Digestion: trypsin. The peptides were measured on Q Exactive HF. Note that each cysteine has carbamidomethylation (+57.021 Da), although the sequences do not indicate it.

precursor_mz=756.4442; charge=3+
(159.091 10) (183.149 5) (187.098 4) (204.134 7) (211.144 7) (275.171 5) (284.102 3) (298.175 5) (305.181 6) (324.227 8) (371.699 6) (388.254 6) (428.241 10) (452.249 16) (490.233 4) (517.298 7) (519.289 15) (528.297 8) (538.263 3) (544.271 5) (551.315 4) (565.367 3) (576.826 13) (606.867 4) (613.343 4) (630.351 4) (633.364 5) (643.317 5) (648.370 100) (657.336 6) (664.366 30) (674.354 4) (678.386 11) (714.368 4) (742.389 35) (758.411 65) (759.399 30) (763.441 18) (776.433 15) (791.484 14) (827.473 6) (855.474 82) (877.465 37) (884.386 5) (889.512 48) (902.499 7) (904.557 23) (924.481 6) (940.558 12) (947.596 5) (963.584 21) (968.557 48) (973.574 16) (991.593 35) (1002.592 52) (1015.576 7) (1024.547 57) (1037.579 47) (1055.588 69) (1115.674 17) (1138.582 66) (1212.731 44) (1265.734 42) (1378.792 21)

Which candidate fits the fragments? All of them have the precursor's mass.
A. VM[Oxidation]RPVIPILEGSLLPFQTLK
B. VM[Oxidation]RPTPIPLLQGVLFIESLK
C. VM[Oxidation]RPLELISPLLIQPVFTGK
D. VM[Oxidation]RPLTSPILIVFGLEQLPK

C = VM[Oxidation]RPLELISPLLIQPVFTGK. The number of matched b and y ions is 0 for A, 0 for B, 22 for C and 1 for D.

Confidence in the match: confident, 99%
Explained peaks:
- 204.134: y2
- 305.181: y3
- 452.249: y4
- 551.315: y5
- 648.370: y6
- 776.433: y7
- 889.512: y8
- 1002.592: y9
- 1115.674: y10
- 1212.731: y11
- 606.867: y11++
- 613.343: b5
- 742.389: b6
- 371.699: b6++
- 855.474: b7
- 428.241: b7++
- 968.557: b8
- 1055.588: b9
- 528.297: b9++
- 576.826: b10++
- 1265.734: b11
- 633.364: b11++
- 630.351: y6-H2O
- 758.411: y7-H2O
- 759.399: y7-NH3
- 298.175: b5-H2O++
- 904.557: b8-CH4SO
- 991.593: b9-CH4SO
- 1037.579: b9-H2O
- 519.289: b9-H2O++
- 827.473: a7
- 940.558: a8
- 183.149: internal-PL-CO
- 211.144: internal-PL
- 324.227: internal-PLL
- 565.367: internal-PLLIQ